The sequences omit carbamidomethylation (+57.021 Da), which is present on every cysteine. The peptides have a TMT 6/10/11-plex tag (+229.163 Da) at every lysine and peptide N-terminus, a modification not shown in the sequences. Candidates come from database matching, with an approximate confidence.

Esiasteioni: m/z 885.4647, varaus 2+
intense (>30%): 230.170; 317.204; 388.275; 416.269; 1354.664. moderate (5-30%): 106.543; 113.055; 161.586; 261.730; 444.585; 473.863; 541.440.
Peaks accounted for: 317.204 is b(1) +S; 416.269 is b(2) +V; 1354.664 is b(10); 388.275 is a(2); 230.170 is whole tag
Assignment: SVPYGSEEYLQLR
Confidence: fairly confident, 90%
Could also be: n/a
Mods: only the fixed ones | Molecular formula: C77[13C]4H125N18[15N]O25 | Bonds covered: 3 of 12 | Protein match: AarF domain-containing protein kinase 1 (ADCK1, Q86TW2) | Location: 59-71 | Species: Homo sapiens | Measured neutral mass: 1768.915 Da

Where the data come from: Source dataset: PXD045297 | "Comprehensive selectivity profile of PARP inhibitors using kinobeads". organism=Homo sapiens. Lysate mix (HEK293, K-562, placenta, HepG2) incubated with kinobeads and inhibitor dose series (30 uM start, 5-fold dilution); TMT labelled, no offline fractionation, Orbitrap LC-MS/MS. Experimental condition: material: lysate mix of HEK293, K-562, HepG2 cells and placenta; method: kinobeads pull-down, TMT labelled. Enzymatic digestion was performed using trypsin.